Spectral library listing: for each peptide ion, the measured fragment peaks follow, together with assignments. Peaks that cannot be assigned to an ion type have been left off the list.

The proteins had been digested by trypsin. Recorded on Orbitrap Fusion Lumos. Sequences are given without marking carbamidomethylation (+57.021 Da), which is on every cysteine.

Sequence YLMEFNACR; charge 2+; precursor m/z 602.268
1040.4597 / 12.5 y8,
927.3792 / 100.0 y7,
910.3547 / 3.6 y7-NH3,
909.3757 / 1.5 y7-H2O,
796.3392 / 45.2 y6,
778.3256 / 7.9 y6-H2O,
667.2969 / 38.8 y5,
650.2704 / 1.6 y5-NH3,
520.2288 / 12.6 y4,
406.1866 / 5.4 y3,
389.1575 / 2.0 y3-NH3,
335.1466 / 2.8 y2,
333.1529 / 2.1 internal-FNA,
318.1229 / 5.6 y2-NH3,
277.1542 / 24.8 b2,
261.0898 / 7.4 internal-ME,
249.1593 / 58.6 a2,
245.1326 / 1.8 internal-LM,
233.0951 / 4.5 internal-ME-CO,
217.1370 / 3.4 internal-LM-CO,
175.1186 / 5.2 y1,
136.0755 / 55.8 imm Y,
120.0807 / 3.1 imm F,
104.0527 / 4.6 imm M
Confidence: confident, 99%

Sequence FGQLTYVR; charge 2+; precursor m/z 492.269
836.4614 / 67.2 y7,
819.4355 / 18.8 y7-NH3,
818.4492 / 2.5 y7-H2O,
779.4406 / 25.7 y6,
762.4158 / 11.0 y6-NH3,
761.4305 / 24.1 y6-H2O,
651.3820 / 68.7 y5,
634.3604 / 3.1 y5-NH3,
633.3654 / 3.1 y5-H2O,
538.2974 / 67.4 y4,
437.2499 / 20.1 y3,
420.2256 / 3.1 y3-NH3,
364.1873 / 2.2 internal-TYV,
333.1550 / 24.3 b3,
305.1608 / 5.1 a3,
274.1874 / 9.3 y2,
265.1183 / 3.2 internal-TY,
257.1613 / 4.5 y2-NH3,
205.0973 / 15.4 b2,
186.0862 / 6.1 internal-GQ,
177.1019 / 11.5 a2,
175.1188 / 24.7 y1,
136.0754 / 4.7 imm Y,
120.0807 / 100.0 imm F,
101.0709 / 23.9 imm Q
Confidence: confident, 99%